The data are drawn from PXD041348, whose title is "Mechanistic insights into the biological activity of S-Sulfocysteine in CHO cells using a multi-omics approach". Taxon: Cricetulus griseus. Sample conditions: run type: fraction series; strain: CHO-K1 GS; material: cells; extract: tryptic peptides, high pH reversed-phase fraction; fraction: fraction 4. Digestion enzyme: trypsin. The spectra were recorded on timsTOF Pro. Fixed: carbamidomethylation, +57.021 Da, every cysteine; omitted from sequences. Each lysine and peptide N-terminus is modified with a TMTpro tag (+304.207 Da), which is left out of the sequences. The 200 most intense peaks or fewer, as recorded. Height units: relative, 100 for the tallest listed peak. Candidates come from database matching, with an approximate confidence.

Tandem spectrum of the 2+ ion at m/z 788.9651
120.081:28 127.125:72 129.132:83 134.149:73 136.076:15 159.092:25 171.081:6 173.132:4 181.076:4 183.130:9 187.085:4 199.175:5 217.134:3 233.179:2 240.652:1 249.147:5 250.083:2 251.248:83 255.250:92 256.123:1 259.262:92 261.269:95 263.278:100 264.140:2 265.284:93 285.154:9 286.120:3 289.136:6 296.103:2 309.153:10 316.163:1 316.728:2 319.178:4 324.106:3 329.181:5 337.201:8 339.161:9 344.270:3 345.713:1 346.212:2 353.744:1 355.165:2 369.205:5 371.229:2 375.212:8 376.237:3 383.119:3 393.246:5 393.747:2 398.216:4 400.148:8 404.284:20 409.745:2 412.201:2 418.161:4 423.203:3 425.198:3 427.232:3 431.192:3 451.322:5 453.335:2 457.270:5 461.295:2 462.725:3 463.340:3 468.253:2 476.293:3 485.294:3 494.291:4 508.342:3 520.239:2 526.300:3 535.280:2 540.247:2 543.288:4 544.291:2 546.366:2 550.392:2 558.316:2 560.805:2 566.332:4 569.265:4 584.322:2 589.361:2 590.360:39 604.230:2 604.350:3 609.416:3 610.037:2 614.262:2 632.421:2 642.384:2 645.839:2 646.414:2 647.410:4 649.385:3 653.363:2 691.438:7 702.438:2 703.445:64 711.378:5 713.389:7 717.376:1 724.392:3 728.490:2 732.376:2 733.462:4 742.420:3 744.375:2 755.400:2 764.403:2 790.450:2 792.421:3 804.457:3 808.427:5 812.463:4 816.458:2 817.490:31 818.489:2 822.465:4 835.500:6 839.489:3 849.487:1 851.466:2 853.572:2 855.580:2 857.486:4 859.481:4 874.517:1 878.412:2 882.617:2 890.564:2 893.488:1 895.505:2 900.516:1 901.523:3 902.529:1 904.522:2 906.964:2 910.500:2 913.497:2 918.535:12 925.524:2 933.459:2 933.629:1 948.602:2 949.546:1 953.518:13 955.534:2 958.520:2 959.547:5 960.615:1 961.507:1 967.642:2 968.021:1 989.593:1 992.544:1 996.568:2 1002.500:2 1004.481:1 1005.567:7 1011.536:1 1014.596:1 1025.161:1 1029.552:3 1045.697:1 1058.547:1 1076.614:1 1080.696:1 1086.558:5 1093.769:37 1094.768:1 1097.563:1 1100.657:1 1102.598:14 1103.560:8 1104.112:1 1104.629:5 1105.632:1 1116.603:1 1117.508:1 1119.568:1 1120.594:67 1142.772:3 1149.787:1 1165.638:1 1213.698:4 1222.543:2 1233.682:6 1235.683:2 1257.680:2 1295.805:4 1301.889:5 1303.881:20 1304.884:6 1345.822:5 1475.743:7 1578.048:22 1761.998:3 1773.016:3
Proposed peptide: VWINTSDIILV
Conf.: near certain, 99%
Modifications: only the fixed ones
Formula: C68[13C]7H122N14[15N]2O20
Precursor mass error: -2.6 ppm
Matched intensity: 30%
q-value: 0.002
Termini: one end was not made by the enzyme
Stretches of unproven order: I9-V11
Ion assignments: tag reporter (127.125) | tag reporter (129.132) | tag reporter (134.149) | Imm-W (159.092) | internal-INT (329.181) | b1 (404.284) | b2 (590.360) | b3 (703.445) | b4 (817.490) | b4 13C (818.489) | b5 (918.535) | b6 (1005.567) | b7-NH3 (1103.560) | b7 (1120.594) | b8 (1233.682)